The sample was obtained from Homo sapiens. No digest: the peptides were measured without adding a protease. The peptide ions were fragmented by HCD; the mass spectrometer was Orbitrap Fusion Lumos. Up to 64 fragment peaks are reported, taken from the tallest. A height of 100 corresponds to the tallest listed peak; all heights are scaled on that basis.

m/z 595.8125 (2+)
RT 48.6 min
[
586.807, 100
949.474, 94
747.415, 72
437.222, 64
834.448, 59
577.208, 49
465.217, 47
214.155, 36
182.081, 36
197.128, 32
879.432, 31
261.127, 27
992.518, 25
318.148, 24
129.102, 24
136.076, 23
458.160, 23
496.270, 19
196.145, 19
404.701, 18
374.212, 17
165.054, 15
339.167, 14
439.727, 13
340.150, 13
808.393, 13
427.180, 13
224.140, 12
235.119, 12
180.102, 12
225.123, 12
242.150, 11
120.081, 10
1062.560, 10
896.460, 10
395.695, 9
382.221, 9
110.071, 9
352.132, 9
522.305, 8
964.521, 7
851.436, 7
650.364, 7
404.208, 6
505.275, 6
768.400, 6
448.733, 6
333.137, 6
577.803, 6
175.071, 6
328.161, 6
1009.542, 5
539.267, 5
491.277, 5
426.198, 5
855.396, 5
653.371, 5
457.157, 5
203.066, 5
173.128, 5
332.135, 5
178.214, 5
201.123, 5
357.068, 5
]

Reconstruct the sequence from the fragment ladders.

The precursor ion at m/z 595.8125 carries charge 2+, so its neutral mass is 1189.610 Da.

y ladder (C-terminus first), start = water + proton (19.018):
y1 182.081: +163.063 = Y
y ion 522.305: +340.224 = a gap, not read here
y ion 650.364: +128.059 = Q
y ion 747.415: +97.051 = P
y ion 834.448: +87.033 = S
y ion 949.474: +115.026 = D
y ion 1062.560: +113.086 = L/I
Interval from the last y ion to the full peptide (MH+): 128.06 = Q

The b-ion series, read from the N-terminus, with a start of 1.007 (one proton):
b2 242.150: +241.143 = a gap that may be L/I + Q (this step gives no order)
b ion 896.460: +654.310 = a gap, not read here
b ion 1009.542: +113.082 = L/I
MH+ less water exceeds the last b ion by 163.07, corresponding to Y

Between the cleavages of b 896.460 and y 522.305, by the precursor mass: 227.14 = a gap that may be A + R, or L/I + N, or Q + V (this step gives no order)

These singly charged ions give only part of the sequence: QLDSPQ{227.14}LY. Read L as L or I.

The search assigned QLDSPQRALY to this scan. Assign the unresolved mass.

- RA: calculated 227.138, observed 227.14
Total: 1189.609 Da calculated, 1189.610 Da from the precursor.

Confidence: almost certain, 99%
Annotation:
- 136.076: immonium Y
- 175.071: int DS-CO
- 182.081: y1
- 203.066: int DS
- 214.155: a2
- 224.140: b2-H2O
- 225.123: b2-NH3
- 242.150: b2
- 339.167: b3-H2O
- 340.150: b3-NH3
- 374.212: y6^2
- 382.221: int PQR
- 404.208: b7-H2O^2
- 404.701: b7-NH3^2
- 426.198: b4-H2O
- 427.180: b4-NH3
- 439.727: b8-H2O^2
- 448.733: b8^2
- 496.270: b9-H2O^2
- 505.275: b9^2
- 522.305: y4
- 586.807: prec-H2O^2
- 650.364: y5
- 747.415: y6
- 808.393: b7-NH3
- 834.448: y7
- 879.432: b8-NH3
- 896.460: b8
- 949.474: y8
- 992.518: b9-NH3
- 1009.542: b9
- 1062.560: y9